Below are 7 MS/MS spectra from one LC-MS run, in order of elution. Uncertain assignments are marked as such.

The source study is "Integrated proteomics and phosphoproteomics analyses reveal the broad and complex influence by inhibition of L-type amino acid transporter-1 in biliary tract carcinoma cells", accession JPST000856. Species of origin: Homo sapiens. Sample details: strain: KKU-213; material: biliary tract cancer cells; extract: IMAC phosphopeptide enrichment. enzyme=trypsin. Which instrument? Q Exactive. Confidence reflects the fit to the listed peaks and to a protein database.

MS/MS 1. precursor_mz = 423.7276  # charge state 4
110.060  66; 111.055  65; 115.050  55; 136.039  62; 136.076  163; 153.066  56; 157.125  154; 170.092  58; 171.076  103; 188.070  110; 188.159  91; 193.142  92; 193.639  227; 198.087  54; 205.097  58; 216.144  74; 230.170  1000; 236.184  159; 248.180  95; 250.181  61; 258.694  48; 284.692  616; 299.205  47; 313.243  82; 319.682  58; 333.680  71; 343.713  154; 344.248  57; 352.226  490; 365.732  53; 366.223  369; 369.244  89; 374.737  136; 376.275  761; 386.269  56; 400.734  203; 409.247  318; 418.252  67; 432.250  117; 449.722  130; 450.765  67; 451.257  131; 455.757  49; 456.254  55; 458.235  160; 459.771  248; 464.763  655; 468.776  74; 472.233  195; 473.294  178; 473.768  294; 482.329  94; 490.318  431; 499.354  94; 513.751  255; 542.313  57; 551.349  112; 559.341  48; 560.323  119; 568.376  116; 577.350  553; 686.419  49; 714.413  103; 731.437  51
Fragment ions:
  376.28 y1+ +K[TMT6plex]
  490.32 y2+ +N
  577.35 y3+ +S
  386.27 b1+ +[TMT6plex]-R
  193.64 b1++
  499.35 b2+ +L
  250.18 b2++
  333.68 b3++ +S[Phospho]
  472.23 b5++ +YN
  473.29 y2-NH3+
  559.34 y3-H2O+
  560.32 y3-NH3+
  482.33 b2-NH3+
  568.38 b3-H3PO4+
  284.69 b3-H3PO4++
  731.44 b4-H3PO4+
  366.22 b4-H3PO4++
  473.77 b6-H3PO4++
  513.75 b6-H2O++
  136.08 immonium Y
  230.17 whole tag
First choice: [TMT6plex]-RLS[Phospho]YNTASNK[TMT6plex]
Assignment confidence: confident, 99%
Calculated mass: 1690.8809 Da | Intensity explained: 53% | Observed mass: 1690.881 Da

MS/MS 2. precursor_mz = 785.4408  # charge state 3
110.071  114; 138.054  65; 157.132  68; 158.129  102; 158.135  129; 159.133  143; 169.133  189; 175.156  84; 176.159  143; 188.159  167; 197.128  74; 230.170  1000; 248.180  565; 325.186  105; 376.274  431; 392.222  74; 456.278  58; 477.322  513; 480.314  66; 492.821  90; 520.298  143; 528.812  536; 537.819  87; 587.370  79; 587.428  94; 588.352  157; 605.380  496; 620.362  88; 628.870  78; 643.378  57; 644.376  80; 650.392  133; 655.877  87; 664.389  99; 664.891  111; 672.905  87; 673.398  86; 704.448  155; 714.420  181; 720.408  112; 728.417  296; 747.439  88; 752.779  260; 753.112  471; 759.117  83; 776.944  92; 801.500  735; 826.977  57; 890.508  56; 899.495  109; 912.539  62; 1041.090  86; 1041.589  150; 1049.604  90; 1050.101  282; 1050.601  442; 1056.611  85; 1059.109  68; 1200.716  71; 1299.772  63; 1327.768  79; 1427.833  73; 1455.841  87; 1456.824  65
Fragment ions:
  376.27 y1+ +K[TMT6plex]
  477.32 y2+ +T
  605.38 y3+ +Q
  704.45 y4+ +V
  801.50 y5+ +P
  1200.72 y9+
  587.43 b1+ +[TMT6plex]-K[TMT6plex]
  587.37 y3-H2O+
  588.35 y3-NH3+
  912.54 y6-NH3+
  456.28 y6-H2O++
  1056.61 b5-H3PO4+
  528.81 b5-H3PO4++
  628.87 b7-H3PO4++
  1327.77 b8-H3PO4+
  664.39 b8-H3PO4++
  728.42 b9-H3PO4++
  776.94 b10-H3PO4++
  890.51 b12-H3PO4++
  752.78 precursor-H3PO4+++
  169.13 internal PV-CO
  197.13 internal PV
  325.19 internal QPV
  230.17 whole tag
  664.89 b8-H3PO4++ isotope
  753.11 precursor-H3PO4+++ isotope
First choice: [TMT6plex]-K[TMT6plex]S[Phospho]REDLSAQPVQTK[TMT6plex]
Assignment confidence: probable, 90%
Not ruled out: [TMT6plex]-K[TMT6plex]SREDLS[Phospho]AQPVQTK[TMT6plex] (unlikely, 10%)
The fragments leave the site open.
Calculated mass: 2353.2975 Da | Intensity explained: 58% | Observed mass: 2353.301 Da

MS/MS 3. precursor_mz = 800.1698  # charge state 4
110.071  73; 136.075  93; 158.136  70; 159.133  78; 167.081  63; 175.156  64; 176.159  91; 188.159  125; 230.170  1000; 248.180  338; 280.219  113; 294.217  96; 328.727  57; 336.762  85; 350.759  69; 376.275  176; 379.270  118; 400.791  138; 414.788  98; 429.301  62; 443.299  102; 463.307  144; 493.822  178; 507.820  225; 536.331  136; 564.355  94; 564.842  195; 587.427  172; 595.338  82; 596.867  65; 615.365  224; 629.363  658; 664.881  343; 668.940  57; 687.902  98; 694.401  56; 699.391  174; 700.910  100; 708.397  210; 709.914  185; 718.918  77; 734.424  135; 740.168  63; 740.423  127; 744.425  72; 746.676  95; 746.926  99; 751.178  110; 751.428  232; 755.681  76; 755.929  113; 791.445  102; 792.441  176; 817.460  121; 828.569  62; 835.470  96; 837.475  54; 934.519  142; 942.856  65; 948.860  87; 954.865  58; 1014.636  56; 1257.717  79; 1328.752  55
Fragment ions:
  376.28 y1+ +K[TMT6plex]
  463.31 y2+ +S
  564.36 y3+ +T
  587.43 b1+ +[TMT6plex]-K[TMT6plex]
  294.22 b1++
  350.76 b2++ +L
  379.27 b3++ +G
  828.57 b4+ +A
  414.79 b4++
  443.30 b5++ +G
  1014.64 b6+ +E
  507.82 b6++
  536.33 b7++ +G
  564.84 b8++ +G
  1257.72 b9+ +E
  629.36 b9++
  1328.75 b10+ +A
  664.88 b10++
  708.40 b11++ +S
  734.42 y5-H3PO4+
  835.47 y6-H3PO4+
  596.87 y7-H3PO4++
  709.91 y9-H3PO4++
  699.39 b11-H2O++
  792.44 b13-H3PO4++
  230.17 whole tag
First choice: [TMT6plex]-K[TMT6plex]LGAGEGGEASVS[Phospho]PEK[TMT6plex]TST[Phospho]TSK[TMT6plex]
Assignment confidence: possible, 40%
Not ruled out: [TMT6plex]-K[TMT6plex]LGAGEGGEASVS[Phospho]PEK[TMT6plex]TS[Phospho]TTSK[TMT6plex] (unlikely, 35%); [TMT6plex]-K[TMT6plex]LGAGEGGEASVS[Phospho]PEK[TMT6plex]T[Phospho]STTSK[TMT6plex] (unlikely, 10%)
The fragments leave the site open.
Observed mass: 3196.650 Da

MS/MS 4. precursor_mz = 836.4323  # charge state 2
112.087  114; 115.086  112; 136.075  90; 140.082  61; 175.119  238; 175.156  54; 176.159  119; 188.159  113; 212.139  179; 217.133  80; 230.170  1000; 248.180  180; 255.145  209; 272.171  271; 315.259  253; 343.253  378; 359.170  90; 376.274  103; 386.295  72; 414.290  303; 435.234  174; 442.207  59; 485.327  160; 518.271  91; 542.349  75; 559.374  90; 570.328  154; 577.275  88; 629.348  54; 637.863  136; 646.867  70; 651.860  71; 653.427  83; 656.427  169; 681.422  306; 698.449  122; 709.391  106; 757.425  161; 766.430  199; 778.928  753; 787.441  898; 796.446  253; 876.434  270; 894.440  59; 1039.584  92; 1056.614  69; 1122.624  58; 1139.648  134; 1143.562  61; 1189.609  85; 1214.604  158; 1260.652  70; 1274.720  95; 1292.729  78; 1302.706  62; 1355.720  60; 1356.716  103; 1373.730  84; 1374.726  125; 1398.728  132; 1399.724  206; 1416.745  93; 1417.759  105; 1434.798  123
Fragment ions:
  175.12 y1+ +R
  272.17 y2+ +P
  435.23 y3+ +Y
  343.25 b1+ +[TMT6plex]-L
  414.29 b2+ +A
  485.33 b3+ +A
  542.35 b4+ +G
  698.45 b5+ +R
  1056.61 b8+ +PFN
  255.15 y2-NH3+
  518.27 y4-H3PO4+
  876.43 y7-H3PO4+
  681.42 b5-NH3+
  1039.58 b8-NH3+
  1139.65 b9-H3PO4+
  570.33 b9-H3PO4++
  1302.71 b10-H3PO4+
  651.86 b10-H3PO4++
  315.26 a1+
  386.30 a2+
  787.44 precursor-H3PO4++
  359.17 internal PFN
  112.09 immonium R-NH3
  136.08 immonium Y
  230.17 whole tag
First choice: [TMT6plex]-LAAGRPFNT[Phospho]YPR
Assignment confidence: confident, 99%
Calculated mass: 1670.8497 Da | Intensity explained: 54% | Observed mass: 1670.850 Da

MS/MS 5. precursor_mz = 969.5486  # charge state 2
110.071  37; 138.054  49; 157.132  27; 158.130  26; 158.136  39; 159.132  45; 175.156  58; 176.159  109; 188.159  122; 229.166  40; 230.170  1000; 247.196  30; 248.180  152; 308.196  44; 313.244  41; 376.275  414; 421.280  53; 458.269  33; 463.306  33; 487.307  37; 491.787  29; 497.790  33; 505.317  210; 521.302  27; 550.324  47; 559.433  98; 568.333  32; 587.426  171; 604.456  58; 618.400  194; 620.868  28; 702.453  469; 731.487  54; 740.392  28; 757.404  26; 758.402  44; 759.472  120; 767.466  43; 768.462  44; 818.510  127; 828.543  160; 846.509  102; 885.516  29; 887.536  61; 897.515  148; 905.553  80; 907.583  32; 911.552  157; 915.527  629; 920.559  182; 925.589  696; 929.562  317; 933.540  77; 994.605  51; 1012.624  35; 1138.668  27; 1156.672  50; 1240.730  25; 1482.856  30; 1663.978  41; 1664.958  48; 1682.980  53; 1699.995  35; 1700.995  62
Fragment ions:
  376.28 y1+ +K[TMT6plex]
  505.32 y2+ +E
  618.40 y3+ +L
  731.49 y4+ +L
  828.54 y5+ +P
  925.59 y6+ +P
  587.43 b1+ +[TMT6plex]-K[TMT6plex]
  702.45 b2+ +D
  759.47 b3+ +G
  846.51 b4+ +S
  487.31 y2-H2O+
  907.58 y6-H2O+
  994.61 y7-H3PO4+
  1138.67 y9-H3PO4+
  915.53 b5-H3PO4+
  458.27 b5-H3PO4++
  559.43 a1+
  818.51 a4+
  920.56 precursor-H3PO4++
  308.20 internal PPL
  421.28 internal PPLL
  550.32 internal PPLLE
  230.17 whole tag
First choice: [TMT6plex]-K[TMT6plex]DGSS[Phospho]PPLLEK[TMT6plex]
Assignment confidence: confident, 98%
Calculated mass: 1937.0843 Da | Intensity explained: 67% | Observed mass: 1937.083 Da

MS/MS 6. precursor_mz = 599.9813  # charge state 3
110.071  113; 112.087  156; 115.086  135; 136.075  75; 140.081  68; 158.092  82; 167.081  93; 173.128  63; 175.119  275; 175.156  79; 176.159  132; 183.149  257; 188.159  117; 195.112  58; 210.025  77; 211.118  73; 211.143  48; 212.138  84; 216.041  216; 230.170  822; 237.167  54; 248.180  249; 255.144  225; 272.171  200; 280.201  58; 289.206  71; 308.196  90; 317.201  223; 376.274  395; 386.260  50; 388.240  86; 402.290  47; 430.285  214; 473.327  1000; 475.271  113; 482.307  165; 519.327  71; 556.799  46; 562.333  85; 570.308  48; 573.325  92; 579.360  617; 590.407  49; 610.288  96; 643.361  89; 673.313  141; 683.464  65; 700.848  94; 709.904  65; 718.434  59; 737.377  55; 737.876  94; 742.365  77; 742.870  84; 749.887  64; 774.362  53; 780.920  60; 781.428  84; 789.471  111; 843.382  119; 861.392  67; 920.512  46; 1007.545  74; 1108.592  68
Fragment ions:
  175.12 y1+ +R
  272.17 y2+ +P
  482.31 y4+ +PL
  579.36 y5+ +P
  317.20 b1+ +[TMT6plex]-S
  430.29 b2+ +L
  673.31 b3+ +Y[Phospho]
  774.36 b4+ +T
  861.39 b5+ +S
  610.29 b8++ +MAR
  158.09 y1-NH3+
  255.14 y2-NH3+
  562.33 y5-NH3+
  718.43 y6-NH3+
  789.47 y7-NH3+
  920.51 y8-NH3+
  1007.55 y9-NH3+
  1108.59 y10-NH3+
  843.38 b5-H2O+
  289.21 a1+
  402.29 a2+
  308.20 internal PPL
  112.09 immonium R-NH3
  136.08 immonium Y
  216.04 immonium Y(ph)
  230.17 whole tag
First choice: [TMT6plex]-SLY[Phospho]TSMARPPLPR
Assignment confidence: confident, 99%
Calculated mass: 1796.9211 Da | Intensity explained: 49% | Observed mass: 1796.922 Da

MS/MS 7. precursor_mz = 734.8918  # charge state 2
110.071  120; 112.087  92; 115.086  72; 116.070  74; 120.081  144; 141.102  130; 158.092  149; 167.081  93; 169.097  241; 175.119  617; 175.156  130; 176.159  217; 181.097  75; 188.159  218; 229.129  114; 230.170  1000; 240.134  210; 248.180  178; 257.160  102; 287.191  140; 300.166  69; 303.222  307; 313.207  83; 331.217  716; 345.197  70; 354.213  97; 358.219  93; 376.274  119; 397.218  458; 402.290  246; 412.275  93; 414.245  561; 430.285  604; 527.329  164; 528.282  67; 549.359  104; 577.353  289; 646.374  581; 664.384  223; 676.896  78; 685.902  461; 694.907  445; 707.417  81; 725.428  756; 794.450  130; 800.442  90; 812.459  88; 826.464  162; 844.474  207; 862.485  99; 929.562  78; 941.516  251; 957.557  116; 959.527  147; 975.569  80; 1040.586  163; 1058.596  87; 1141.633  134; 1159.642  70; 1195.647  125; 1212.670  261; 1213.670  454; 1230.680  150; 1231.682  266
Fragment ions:
  175.12 y1+ +R
  414.25 y4+ +PAA
  527.33 y5+ +L
  725.43 y7+ +PT
  331.22 b1+ +[TMT6plex]-T
  430.29 b2+ +V
  577.35 b3+ +F
  158.09 y1-NH3+
  229.13 y2-NH3+
  300.17 y3-NH3+
  397.22 y4-NH3+
  707.42 y7-H2O+
  354.21 y7-H2O++
  794.45 y8-H3PO4+
  941.52 y9-H3PO4+
  1040.59 y10-H3PO4+
  412.28 b2-H2O+
  646.37 b4-H3PO4+
  844.47 b6-H3PO4+
  957.56 b7-H3PO4+
  303.22 a1+
  402.29 a2+
  549.36 a3+
  685.90 precursor-H3PO4++
  141.10 internal PA-CO
  169.10 internal PA
  240.13 internal PAA
  112.09 immonium R-NH3
  120.08 immonium F
  230.17 whole tag
First choice: [TMT6plex]-TVFS[Phospho]PTLPAAR
Assignment confidence: likely, 75%
Not ruled out: [TMT6plex]-TVFSPT[Phospho]LPAAR (unlikely, 25%)
The fragments leave the site open.
Observed mass: 1467.769 Da